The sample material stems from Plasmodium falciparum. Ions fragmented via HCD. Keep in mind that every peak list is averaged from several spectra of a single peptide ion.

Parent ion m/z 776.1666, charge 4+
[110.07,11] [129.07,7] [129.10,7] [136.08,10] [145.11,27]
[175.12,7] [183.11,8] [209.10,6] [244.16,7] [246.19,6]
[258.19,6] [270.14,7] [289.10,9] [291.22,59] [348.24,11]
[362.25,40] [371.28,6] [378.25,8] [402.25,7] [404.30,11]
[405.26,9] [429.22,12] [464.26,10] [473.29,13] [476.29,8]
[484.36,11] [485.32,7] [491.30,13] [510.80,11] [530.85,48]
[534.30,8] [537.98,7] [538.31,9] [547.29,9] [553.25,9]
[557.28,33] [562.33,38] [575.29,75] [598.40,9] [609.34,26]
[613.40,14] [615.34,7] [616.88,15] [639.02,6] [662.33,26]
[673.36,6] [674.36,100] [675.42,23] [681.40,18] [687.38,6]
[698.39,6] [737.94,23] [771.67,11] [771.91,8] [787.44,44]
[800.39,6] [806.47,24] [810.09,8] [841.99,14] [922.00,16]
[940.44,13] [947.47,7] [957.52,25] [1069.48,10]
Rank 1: (+144.10)-TNSQVIC(+57.02)QIAC(+57.02)AHIEGDK(+144.10)ILAEAK(+144.10) (99%)
Elemental formula: C124[13C]9H225N36[15N]3O41S2
Explained intensity: 70%
Residues the ladder does not order: T1-Q4, Q8-I9, G16-D17, K18-I19
Assignments:
* 674.36 = b5
* 575.29 = b4
* 291.22 = y1
* 530.85 = y7++
* 787.44 = b6
* 362.25 = y2
* 562.33 = y4
* 557.28 = b4-H2O
* 145.11 = cleaved tag
* 957.52 = y15++
* 806.47 = y12++
* 675.42 = y5
* 737.94 = y11++
* 681.40 = y10++
* 922.00 = y14++
* 616.88 = y9++
* 841.99 = y13++
* 491.30 = y3
* 473.29 = y3-H2O
* 429.22 = b3-H2O
* 771.67 = precursor-H2O++++
* 110.07 = imm. H
* 289.10 = int. C(+57.02)Q
* 538.31 = y12+++ 13C
* 547.29 = a4
* 771.91 = precursor-NH3++++
* 537.98 = y12+++
* 947.47 = b7
* 209.10 = int. AH